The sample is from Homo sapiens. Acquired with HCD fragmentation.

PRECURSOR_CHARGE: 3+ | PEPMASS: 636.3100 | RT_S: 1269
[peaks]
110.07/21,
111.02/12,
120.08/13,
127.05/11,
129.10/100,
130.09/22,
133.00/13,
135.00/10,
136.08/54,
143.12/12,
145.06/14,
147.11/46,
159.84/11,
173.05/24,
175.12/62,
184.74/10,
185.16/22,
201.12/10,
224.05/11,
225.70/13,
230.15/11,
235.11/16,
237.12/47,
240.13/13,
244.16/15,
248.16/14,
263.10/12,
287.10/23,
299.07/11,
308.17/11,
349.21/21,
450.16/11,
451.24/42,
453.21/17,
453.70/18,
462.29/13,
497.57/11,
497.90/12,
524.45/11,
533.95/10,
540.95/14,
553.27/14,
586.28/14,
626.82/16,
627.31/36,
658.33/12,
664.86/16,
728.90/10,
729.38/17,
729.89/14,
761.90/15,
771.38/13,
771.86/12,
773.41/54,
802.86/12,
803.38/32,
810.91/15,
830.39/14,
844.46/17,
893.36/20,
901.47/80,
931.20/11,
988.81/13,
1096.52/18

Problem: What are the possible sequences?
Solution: N[+0.9840]GNYEKEGLGASSHITTK
Confidence: 98%

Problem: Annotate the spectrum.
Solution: 147.11: y1+; 248.16: y2+; 349.21: y3+; 462.29: y4+; 773.41: y7+; 844.46: y8+; 901.47: y9+; 451.24: y9++; 664.86: y13++; 729.38: y14++; 810.91: y15++; 540.95: y15+++; 173.05: b2+; 287.10: b3+; 450.16: b4+; 893.36: b8+; 830.39: b16++; 129.10: y1-H2O+; 130.09: y1-NH3+; 230.15: y2-H2O+; 145.06: a2+; 110.07: imm H; 136.08: imm Y